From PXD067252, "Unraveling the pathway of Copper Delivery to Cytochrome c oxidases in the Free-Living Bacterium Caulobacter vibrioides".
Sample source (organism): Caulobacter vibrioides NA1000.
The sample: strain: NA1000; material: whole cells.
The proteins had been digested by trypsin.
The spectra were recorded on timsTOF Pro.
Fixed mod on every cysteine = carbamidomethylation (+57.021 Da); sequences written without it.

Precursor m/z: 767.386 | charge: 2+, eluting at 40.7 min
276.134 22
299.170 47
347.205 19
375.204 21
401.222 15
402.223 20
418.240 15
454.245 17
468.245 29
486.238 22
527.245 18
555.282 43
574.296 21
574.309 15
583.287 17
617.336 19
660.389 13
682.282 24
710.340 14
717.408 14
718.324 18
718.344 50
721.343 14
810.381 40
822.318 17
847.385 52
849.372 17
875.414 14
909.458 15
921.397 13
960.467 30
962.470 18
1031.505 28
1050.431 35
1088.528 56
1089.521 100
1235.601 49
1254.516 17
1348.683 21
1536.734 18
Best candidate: ANLFGALEYSSYAK
Probability: 0.99
Modifications: none | Molecular formula: C71H104N16O22 | Share of listed intensity explained: 49% | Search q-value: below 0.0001 | Protein match: DNA polymerase III subunit alpha (dnaE1, B8GWS6) | Position in protein: 48-61 | Species: Caulobacter vibrioides | Measured neutral mass: 1532.757 Da | Stretches of unproven order: A1-N2, S11-K14
Peak identities: y_10 (1088.528), y_7 (847.385), y_6 (718.344), y_11 (1235.601), b_3 (299.170), y_5 (555.282), y_8 (960.467), y_4 (468.245), y_9 (1031.505), internal FGA (276.134), b_5-NH3 (486.238), internal NLF (375.204), b_6 (574.296), y_12 (1348.683), b_9-NH3 (962.470)